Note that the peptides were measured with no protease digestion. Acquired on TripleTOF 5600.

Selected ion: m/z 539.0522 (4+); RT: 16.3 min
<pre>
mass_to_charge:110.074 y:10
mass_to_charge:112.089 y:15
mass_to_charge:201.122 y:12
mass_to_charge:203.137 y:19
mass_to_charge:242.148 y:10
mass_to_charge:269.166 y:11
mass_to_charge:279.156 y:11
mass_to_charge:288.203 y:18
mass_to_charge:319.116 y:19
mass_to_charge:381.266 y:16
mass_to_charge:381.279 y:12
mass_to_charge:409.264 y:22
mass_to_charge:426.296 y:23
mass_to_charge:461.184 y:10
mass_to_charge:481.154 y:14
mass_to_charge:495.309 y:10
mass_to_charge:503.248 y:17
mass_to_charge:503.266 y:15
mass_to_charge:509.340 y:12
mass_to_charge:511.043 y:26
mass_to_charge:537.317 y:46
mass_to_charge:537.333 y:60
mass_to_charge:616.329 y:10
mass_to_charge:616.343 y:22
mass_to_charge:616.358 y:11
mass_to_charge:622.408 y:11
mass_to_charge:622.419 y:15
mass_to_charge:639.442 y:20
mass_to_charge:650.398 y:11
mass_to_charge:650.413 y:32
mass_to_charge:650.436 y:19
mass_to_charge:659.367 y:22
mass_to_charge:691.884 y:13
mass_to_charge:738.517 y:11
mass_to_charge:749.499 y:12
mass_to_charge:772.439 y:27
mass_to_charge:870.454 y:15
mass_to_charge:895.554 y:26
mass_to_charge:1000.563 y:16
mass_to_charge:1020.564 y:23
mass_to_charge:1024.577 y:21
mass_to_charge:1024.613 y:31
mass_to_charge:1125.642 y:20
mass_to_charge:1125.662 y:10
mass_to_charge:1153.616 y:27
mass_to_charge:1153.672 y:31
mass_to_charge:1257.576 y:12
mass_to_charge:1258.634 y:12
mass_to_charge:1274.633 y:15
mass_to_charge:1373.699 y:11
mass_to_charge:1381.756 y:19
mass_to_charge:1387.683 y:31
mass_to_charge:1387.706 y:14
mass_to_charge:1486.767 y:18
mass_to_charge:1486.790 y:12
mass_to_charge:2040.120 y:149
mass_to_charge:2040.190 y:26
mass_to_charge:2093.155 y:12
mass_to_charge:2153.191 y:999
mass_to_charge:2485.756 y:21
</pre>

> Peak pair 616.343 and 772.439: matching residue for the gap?
The difference is 156.096, which corresponds to arginine (R), residue mass 156.101.

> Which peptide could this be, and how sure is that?
#1 RRIQLVEEELDRAQERL 0.99

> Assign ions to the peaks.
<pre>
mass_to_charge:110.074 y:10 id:n/a
mass_to_charge:112.089 y:15 id:n/a
mass_to_charge:201.122 y:12 id:n/a
mass_to_charge:203.137 y:19 id:n/a
mass_to_charge:242.148 y:10 id:n/a
mass_to_charge:269.166 y:11 id:b4-NH3++
mass_to_charge:279.156 y:11 id:n/a
mass_to_charge:288.203 y:18 id:y2
mass_to_charge:319.116 y:19 id:n/a
mass_to_charge:381.266 y:16 id:n/a
mass_to_charge:381.279 y:12 id:n/a
mass_to_charge:409.264 y:22 id:b3-NH3
mass_to_charge:426.296 y:23 id:b3
mass_to_charge:461.184 y:10 id:n/a
mass_to_charge:481.154 y:14 id:n/a
mass_to_charge:495.309 y:10 id:n/a
mass_to_charge:503.248 y:17 id:n/a
mass_to_charge:503.266 y:15 id:n/a
mass_to_charge:509.340 y:12 id:n/a
mass_to_charge:511.043 y:26 id:n/a
mass_to_charge:537.317 y:46 id:n/a
mass_to_charge:537.333 y:60 id:b4-NH3
mass_to_charge:616.329 y:10 id:n/a
mass_to_charge:616.343 y:22 id:y5
mass_to_charge:616.358 y:11 id:n/a
mass_to_charge:622.408 y:11 id:n/a
mass_to_charge:622.419 y:15 id:n/a
mass_to_charge:639.442 y:20 id:n/a
mass_to_charge:650.398 y:11 id:n/a
mass_to_charge:650.413 y:32 id:b5-NH3
mass_to_charge:650.436 y:19 id:n/a
mass_to_charge:659.367 y:22 id:n/a
mass_to_charge:691.884 y:13 id:n/a
mass_to_charge:738.517 y:11 id:n/a
mass_to_charge:749.499 y:12 id:n/a
mass_to_charge:772.439 y:27 id:y6
mass_to_charge:870.454 y:15 id:y7-NH3
mass_to_charge:895.554 y:26 id:b7
mass_to_charge:1000.563 y:16 id:y8
mass_to_charge:1020.564 y:23 id:n/a
mass_to_charge:1024.577 y:21 id:b8
mass_to_charge:1024.613 y:31 id:n/a
mass_to_charge:1125.642 y:20 id:a9
mass_to_charge:1125.662 y:10 id:n/a
mass_to_charge:1153.616 y:27 id:b9
mass_to_charge:1153.672 y:31 id:n/a
mass_to_charge:1257.576 y:12 id:n/a
mass_to_charge:1258.634 y:12 id:y10
mass_to_charge:1274.633 y:15 id:n/a
mass_to_charge:1373.699 y:11 id:n/a
mass_to_charge:1381.756 y:19 id:b11
mass_to_charge:1387.683 y:31 id:y11
mass_to_charge:1387.706 y:14 id:n/a
mass_to_charge:1486.767 y:18 id:y12
mass_to_charge:1486.790 y:12 id:n/a
mass_to_charge:2040.120 y:149 id:n/a
mass_to_charge:2040.190 y:26 id:n/a
mass_to_charge:2093.155 y:12 id:n/a
mass_to_charge:2153.191 y:999 id:parent
mass_to_charge:2485.756 y:21 id:n/a
</pre>